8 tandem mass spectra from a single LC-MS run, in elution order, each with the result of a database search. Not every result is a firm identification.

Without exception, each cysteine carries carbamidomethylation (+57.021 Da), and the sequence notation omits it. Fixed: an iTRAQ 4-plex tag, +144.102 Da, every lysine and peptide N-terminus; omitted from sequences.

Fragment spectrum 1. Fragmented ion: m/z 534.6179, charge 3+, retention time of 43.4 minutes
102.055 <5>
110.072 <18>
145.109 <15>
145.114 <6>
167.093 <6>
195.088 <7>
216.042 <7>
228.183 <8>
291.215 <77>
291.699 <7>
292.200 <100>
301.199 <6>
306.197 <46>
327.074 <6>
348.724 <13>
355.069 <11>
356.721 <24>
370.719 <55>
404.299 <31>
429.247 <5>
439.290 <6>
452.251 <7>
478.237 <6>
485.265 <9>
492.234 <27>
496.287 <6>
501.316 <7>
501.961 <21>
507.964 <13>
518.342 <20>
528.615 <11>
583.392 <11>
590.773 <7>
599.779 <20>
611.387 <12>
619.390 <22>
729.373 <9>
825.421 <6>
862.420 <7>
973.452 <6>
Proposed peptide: KGHEY(ph)TNIK (99%)
Precursor error: -1.3 ppm
Matched intensity: 64%
Peaks accounted for:
291.215 → y1
404.299 → y2
518.342 → y3
619.390 → y4
862.420 → y5
611.387 → b3
306.197 → b3²⁺
370.719 → b4²⁺
492.234 → b5²⁺
599.779 → b7²⁺
501.316 → y3-NH3
973.452 → y6-H2O
590.773 → b7-H2O²⁺
583.392 → a3
501.961 → prec-H3PO4³⁺
528.615 → prec-H2O³⁺
167.093 → int(GH-CO)
195.088 → int(GH)
102.055 → imm(E)
110.072 → imm(H)
216.042 → imm(Y(ph))
145.109 → whole tag

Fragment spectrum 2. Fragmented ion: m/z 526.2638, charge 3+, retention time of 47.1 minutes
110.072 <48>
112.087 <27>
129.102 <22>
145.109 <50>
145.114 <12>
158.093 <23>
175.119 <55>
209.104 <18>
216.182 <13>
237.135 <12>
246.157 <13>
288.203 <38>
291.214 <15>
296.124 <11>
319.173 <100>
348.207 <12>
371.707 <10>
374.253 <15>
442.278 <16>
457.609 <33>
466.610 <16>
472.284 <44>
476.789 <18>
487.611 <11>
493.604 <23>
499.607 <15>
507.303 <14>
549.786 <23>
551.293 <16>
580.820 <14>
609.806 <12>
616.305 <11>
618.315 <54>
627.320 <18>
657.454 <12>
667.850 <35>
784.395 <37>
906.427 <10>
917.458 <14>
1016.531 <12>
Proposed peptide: VHASRPAS(ph)LDSGR (99%)
Precursor error: +3.5 ppm
Matched intensity: 53%
Peaks accounted for:
175.119 → y1
319.173 → y3
348.207 → b5²⁺
158.093 → y1-NH3
616.305 → y6-H3PO4
784.395 → y8-H3PO4
549.786 → y11-H3PO4²⁺
618.315 → y12-H3PO4²⁺
580.820 → b10-H3PO4²⁺
216.182 → a1
493.604 → prec-H3PO4³⁺
209.104 → int(HA)
110.072 → imm(H)
112.087 → imm(R-NH3)
145.109 → whole tag

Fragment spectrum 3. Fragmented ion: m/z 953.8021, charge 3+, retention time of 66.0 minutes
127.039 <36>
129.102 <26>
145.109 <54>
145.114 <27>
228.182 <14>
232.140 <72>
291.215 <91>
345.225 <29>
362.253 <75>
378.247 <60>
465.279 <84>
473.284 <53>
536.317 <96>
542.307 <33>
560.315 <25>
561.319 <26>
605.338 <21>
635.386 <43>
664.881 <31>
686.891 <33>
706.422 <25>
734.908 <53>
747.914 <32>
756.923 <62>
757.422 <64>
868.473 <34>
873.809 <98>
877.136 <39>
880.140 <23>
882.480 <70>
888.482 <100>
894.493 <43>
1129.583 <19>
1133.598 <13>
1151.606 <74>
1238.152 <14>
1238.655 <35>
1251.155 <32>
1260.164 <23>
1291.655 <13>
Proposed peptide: SIQSVKTS(ph)RDAS(ph)PSSSSAVASSK (50%) / SIQSVKT(ph)SRDAS(ph)PSSSSAVASSK (35%) / SIQS(ph)VKTSRDAS(ph)PSSSSAVASSK (5%)
The fragments leave the site open.
Peaks accounted for, assuming the first:
291.215 → y1
378.247 → y2
465.279 → y3
536.317 → y4
635.386 → y5
706.422 → y6
1151.606 → y11
232.140 → b1
345.225 → b2
473.284 → b3
560.315 → b4
1133.598 → y11-H2O
1291.655 → y13-H3PO4
542.307 → b4-H2O
686.891 → b10-H3PO4²⁺
145.109 → whole tag

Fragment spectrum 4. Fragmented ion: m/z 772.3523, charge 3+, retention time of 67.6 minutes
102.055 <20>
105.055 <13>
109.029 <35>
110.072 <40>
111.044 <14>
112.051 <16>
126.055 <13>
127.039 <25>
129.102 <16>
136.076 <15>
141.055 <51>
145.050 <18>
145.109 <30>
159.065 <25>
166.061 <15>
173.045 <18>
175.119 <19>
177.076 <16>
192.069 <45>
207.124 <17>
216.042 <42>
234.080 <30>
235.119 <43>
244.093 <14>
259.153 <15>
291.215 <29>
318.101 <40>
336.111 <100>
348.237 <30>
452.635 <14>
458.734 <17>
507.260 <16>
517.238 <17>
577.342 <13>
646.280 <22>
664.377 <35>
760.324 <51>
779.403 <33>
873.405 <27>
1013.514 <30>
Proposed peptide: NEEENIY(ph)SVPHDSTQGK (65%) / NEEENIYS(ph)VPHDSTQGK (35%)
The fragments leave the site open.
Peaks accounted for, assuming the first:
291.215 → y1
348.237 → y2
577.342 → y4
664.377 → y5
779.403 → y6
458.734 → y7²⁺
1013.514 → y8
507.260 → y8²⁺
259.153 → b1
517.238 → b3
646.280 → b4
760.324 → b5
873.405 → b6
102.055 → imm(E)
110.072 → imm(H)
136.076 → imm(Y)
216.042 → imm(Y(ph))
145.109 → whole tag

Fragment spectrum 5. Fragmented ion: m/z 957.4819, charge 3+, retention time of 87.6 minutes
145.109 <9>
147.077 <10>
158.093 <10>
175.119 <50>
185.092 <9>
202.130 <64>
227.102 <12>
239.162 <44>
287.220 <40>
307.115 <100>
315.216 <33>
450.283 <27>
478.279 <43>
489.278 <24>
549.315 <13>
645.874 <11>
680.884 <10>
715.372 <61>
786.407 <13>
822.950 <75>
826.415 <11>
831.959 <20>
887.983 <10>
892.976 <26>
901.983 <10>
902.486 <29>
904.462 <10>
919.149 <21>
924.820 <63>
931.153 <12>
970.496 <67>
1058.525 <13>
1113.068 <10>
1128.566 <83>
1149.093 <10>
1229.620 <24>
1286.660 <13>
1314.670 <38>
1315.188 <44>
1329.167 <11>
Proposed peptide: GIYASERPKS(ph)LGDASPSAPESVGAR (50%) / GIYASERPKSLGDAS(ph)PSAPESVGAR (25%) / GIYAS(ph)ERPKSLGDASPSAPESVGAR (10%)
The fragments leave the site open.
Peaks accounted for, assuming the first:
175.119 → y1
489.278 → y5
715.372 → y7
786.407 → y8
970.496 → y10
1128.566 → y12
202.130 → b1
315.216 → b2
478.279 → b3
549.315 → b4
645.874 → b9²⁺
158.093 → y1-NH3
1229.620 → y23-H3PO4²⁺
904.462 → b7-NH3
822.950 → b13-H3PO4²⁺
901.983 → b15-H3PO4²⁺
287.220 → a2
450.283 → a3
924.820 → prec-H3PO4³⁺
185.092 → int(SP)
227.102 → int(PE)
145.109 → whole tag

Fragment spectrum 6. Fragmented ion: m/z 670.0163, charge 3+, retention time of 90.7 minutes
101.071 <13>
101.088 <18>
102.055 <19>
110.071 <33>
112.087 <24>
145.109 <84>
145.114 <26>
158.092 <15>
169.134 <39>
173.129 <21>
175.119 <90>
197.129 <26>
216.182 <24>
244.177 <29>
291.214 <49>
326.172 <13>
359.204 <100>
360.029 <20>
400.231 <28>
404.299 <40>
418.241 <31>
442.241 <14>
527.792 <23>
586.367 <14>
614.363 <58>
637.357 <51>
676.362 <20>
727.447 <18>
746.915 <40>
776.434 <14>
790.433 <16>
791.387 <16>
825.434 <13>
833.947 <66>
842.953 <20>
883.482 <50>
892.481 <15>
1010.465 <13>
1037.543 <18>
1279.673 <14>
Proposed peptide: VSSPVLETVQQRT(ph)PSR (98%)
Precursor error: -0.1 ppm
Matched intensity: 68%
Peaks accounted for:
175.119 → y1
359.204 → y3
244.177 → b1
418.241 → b3
614.363 → b5
727.447 → b6
158.092 → y1-NH3
442.241 → y4-H3PO4
527.792 → y9-H3PO4²⁺
746.915 → y13-H3PO4²⁺
790.433 → y14-H3PO4²⁺
833.947 → y15-H3PO4²⁺
400.231 → b3-H2O
776.434 → b13-H3PO4²⁺
216.182 → a1
586.367 → a5
637.357 → prec-H3PO4³⁺
169.134 → int(PV-CO)
197.129 → int(PV)
101.071 → imm(Q)
102.055 → imm(E)
112.087 → imm(R-NH3)
145.109 → whole tag

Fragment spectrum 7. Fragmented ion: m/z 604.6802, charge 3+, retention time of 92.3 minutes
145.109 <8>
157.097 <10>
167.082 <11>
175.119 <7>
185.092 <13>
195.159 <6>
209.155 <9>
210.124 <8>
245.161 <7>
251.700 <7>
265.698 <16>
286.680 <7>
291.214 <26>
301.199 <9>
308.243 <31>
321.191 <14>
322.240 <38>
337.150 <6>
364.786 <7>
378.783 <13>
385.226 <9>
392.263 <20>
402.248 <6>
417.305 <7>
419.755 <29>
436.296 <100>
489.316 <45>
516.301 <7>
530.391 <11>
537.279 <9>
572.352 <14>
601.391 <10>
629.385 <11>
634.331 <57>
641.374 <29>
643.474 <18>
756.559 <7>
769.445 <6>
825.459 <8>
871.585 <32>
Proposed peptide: KLLLDPSST(ph)PTK (90%)
Precursor error: +0.9 ppm
Matched intensity: 60%
Peaks accounted for:
291.214 → y1
392.263 → y2
489.316 → y3
245.161 → y3²⁺
417.305 → b1
209.155 → b1²⁺
530.391 → b2
265.698 → b2²⁺
643.474 → b3
322.240 → b3²⁺
756.559 → b4
378.783 → b4²⁺
871.585 → b5
436.296 → b5²⁺
572.352 → y4-H3PO4
286.680 → y4-H3PO4²⁺
157.097 → int(PS-CO)
167.082 → int(PS-H2O)
185.092 → int(PS)
145.109 → whole tag

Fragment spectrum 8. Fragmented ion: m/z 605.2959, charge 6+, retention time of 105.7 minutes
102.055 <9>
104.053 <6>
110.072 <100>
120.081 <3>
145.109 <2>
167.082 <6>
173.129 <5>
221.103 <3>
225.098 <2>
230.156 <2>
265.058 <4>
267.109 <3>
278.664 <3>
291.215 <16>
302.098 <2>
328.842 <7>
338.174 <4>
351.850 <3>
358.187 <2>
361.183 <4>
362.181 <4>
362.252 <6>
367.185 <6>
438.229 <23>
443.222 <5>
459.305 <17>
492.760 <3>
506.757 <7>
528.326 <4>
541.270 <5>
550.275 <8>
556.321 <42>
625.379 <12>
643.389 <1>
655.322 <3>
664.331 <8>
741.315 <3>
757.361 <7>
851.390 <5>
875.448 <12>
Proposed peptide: RPFTNDHSLDEGMGLVHSNTATEHIPS(ph)PAK (85%)
Precursor error: +2.5 ppm
Matched intensity: 77%
Peaks accounted for:
291.215 → y1
362.252 → y2
459.305 → y3
230.156 → y3²⁺
362.181 → y5²⁺
875.448 → b6
438.229 → b6²⁺
506.757 → b7²⁺
338.174 → b7³⁺
550.275 → b8²⁺
367.185 → b8³⁺
664.331 → b10²⁺
443.222 → b10³⁺
757.361 → b12²⁺
851.390 → b14²⁺
528.326 → y4-H3PO4
625.379 → y5-H3PO4
541.270 → b8-H2O²⁺
655.322 → b10-H2O²⁺
225.098 → int(HS)
265.058 → int(PS(ph))
267.109 → int(EH)
302.098 → int(DEG)
102.055 → imm(E)
104.053 → imm(M)
110.072 → imm(H)
120.081 → imm(F)
145.109 → whole tag

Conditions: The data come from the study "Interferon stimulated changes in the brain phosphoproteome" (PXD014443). Origin (species): Mus musculus. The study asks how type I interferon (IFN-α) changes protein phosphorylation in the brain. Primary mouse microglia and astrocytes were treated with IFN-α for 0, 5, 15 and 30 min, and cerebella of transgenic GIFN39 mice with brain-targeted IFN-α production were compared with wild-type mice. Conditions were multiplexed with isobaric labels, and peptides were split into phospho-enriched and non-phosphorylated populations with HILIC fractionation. Recorded for this sample: material: primary astrocytes; extract: singly phosphorylated peptides; fraction: 2. Enzymatic digestion was performed using trypsin. What were the spectra measured on? Q Exactive.